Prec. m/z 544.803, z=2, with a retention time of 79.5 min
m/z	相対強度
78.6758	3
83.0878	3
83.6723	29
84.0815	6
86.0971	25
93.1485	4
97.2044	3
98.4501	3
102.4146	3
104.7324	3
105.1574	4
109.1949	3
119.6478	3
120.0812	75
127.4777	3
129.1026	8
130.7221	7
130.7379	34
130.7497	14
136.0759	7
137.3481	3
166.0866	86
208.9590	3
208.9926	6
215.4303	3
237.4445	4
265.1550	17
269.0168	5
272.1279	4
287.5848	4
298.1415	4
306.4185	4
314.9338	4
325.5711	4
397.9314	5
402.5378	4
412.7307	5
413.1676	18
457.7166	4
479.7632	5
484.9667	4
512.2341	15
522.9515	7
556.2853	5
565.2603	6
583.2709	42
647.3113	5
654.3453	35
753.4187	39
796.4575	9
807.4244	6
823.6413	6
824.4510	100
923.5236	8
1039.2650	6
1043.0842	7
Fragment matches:
m/z 166.0866: y1
m/z 265.1550: y2
m/z 654.3453: b6
m/z 753.4187: b7
m/z 824.4510: b8
m/z 412.7307: b8^2
m/z 923.5236: b9
m/z 807.4244: b8-NH3
m/z 796.4575: a8
m/z 298.1415: PEA internal
m/z 413.1676: PEAD internal
m/z 512.2341: PEADV internal
m/z 583.2709: PEADVA internal
m/z 84.0815: imm. K-NH3
m/z 86.0971: imm. L/I
m/z 120.0812: imm. F
Suggested sequence: KLPEADVAVF
Confidence in the match: 0.90
Modifications: none
Monoisotopic mass: 1087.5914 Da
Matched intensity: 67%
Backbone bonds with an ion: 4 of 9

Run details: organism=Homo sapiens. Experimental condition: material: ovarian tumor tissue; clinical group: high-grade serous ovarian carcinoma; extract: MHC class I immunoprecipitated peptides (W6/32). The peptides were not produced by a protease digestion step. Spectra were acquired on Q Exactive HF.